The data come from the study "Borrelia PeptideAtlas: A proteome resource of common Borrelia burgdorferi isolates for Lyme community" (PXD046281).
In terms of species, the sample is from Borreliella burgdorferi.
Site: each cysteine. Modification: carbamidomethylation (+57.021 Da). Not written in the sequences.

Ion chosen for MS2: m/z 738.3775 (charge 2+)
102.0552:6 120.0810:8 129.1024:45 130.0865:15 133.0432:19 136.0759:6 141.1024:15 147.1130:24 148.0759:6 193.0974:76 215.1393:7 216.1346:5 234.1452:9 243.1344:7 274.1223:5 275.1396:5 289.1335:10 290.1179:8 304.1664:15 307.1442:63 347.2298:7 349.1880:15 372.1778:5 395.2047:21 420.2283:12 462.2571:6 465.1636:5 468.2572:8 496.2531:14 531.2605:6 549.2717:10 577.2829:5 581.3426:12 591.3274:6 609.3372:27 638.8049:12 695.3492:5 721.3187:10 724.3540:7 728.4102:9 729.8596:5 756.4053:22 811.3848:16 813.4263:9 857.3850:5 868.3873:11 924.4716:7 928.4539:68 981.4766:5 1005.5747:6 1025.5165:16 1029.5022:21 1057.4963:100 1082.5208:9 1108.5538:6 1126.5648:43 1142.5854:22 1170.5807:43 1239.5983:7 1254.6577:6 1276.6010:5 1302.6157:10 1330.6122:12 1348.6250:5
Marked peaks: none
Suggested sequence: no peptide assigned